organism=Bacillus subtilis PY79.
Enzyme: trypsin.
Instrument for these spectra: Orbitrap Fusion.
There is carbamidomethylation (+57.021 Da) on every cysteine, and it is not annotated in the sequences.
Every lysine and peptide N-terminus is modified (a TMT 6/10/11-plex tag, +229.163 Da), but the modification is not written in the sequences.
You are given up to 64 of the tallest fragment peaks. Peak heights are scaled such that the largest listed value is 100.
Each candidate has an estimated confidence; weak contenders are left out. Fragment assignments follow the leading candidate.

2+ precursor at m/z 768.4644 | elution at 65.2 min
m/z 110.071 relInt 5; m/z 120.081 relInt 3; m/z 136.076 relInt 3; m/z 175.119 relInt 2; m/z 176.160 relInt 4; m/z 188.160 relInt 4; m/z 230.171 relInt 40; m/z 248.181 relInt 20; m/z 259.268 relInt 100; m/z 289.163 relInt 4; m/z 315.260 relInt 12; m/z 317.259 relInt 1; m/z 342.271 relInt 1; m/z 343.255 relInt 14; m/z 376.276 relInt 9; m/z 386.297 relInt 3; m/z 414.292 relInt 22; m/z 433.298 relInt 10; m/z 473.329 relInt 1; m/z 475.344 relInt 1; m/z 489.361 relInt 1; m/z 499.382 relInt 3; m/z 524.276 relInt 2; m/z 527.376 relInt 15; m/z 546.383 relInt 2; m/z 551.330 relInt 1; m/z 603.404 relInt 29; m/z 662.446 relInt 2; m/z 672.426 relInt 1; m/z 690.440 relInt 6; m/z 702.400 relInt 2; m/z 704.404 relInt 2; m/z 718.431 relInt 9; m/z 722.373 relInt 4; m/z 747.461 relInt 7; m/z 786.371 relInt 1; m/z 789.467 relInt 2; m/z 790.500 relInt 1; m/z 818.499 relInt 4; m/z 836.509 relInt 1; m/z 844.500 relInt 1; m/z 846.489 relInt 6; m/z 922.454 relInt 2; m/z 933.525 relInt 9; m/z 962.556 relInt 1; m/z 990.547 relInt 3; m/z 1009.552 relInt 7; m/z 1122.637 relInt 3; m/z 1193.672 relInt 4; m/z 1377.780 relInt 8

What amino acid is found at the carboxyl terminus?
Lysine, written K.

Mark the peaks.
cleaved tag = 230.171; y4 = 603.404; b2 = 414.292; b3 = 527.376; b1 = 343.255; a1 = 315.260; y2 = 433.298; y5 = 718.431; y1 = 376.276; b7 = 933.525; b5 = 747.461; y8 = 1009.552; y7 = 846.489; b4 = 690.440; y10 = 1193.672; b6 = 818.499; b8 = 990.547; imm Y = 136.076; a3 = 499.382; y9 = 1122.637; a2 = 386.297; y3 = 546.383; a4 = 662.446; y6 = 789.467; a6 = 790.500; a8 = 962.556; b4-H2O = 672.426

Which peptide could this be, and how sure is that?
{"IALYGAN[Deamidated]GIGK": "secure"}

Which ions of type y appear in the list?
y1, y2, y3, y4, y5, y6, y7, y8, y9 and y10.

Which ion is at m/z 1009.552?
At m/z 1009.552: y8, corresponding to the last 8 residues (YGANGIGK), charge 1+.